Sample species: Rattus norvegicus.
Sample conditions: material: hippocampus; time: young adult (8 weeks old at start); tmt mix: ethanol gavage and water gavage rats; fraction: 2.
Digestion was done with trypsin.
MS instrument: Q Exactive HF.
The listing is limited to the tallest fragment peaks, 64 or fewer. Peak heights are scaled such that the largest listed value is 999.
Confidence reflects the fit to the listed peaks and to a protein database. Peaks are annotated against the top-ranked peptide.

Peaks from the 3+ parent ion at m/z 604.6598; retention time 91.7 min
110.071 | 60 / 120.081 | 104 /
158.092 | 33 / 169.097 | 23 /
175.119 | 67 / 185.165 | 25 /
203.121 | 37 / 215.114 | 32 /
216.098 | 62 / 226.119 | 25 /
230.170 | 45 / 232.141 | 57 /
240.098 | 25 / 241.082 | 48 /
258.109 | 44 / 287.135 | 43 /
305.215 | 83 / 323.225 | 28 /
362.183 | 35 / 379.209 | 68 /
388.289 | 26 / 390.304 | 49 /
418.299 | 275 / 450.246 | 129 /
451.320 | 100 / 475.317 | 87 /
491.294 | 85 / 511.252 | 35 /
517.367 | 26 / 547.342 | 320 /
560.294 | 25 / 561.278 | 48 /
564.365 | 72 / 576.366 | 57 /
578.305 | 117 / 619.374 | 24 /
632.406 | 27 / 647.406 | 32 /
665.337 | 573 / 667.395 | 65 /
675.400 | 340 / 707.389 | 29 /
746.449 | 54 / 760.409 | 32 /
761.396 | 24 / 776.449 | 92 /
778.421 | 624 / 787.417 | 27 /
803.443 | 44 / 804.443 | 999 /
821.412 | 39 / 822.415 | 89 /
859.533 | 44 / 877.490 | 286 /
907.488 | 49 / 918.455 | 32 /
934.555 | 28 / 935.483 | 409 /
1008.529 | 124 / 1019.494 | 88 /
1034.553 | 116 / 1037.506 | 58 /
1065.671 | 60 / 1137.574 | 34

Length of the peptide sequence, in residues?
Residue count: 13.

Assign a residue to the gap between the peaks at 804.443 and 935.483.
Peak-to-peak difference 131.040; matches methionine (M), residue mass 131.040.

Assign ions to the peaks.
120.081 → imm F
158.092 → y1-NH3
175.119 → y1
215.114 → y2-NH3
216.098 → int SQ
232.141 → y2
240.098 → int EQ-H2O
258.109 → int EQ
287.135 → int SQA
305.215 → cleaved tag
362.183 → y3-NH3
379.209 → y3
390.304 → a1
418.299 → b1
450.246 → y4
547.342 → b2
561.278 → y5-NH3
578.305 → y5
647.406 → a3
665.337 → y6
675.400 → b3
760.409 → y7-H2O
761.396 → y7-NH3
776.449 → a4
778.421 → y7
787.417 → b4-NH3
804.443 → b4
877.490 → y8
907.488 → a5
918.455 → b5-NH3
935.483 → b5
1008.529 → y9
1034.553 → b6
1137.574 → y10

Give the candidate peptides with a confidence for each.
(+304.21)-LEQEMVLSQAFGR
Est. probability: 99%

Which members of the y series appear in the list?
y1, y2, y3, y4, y5, y6, y7, y8, y9 and y10.

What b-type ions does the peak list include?
b1, b2, b3, b4, b5 and b6.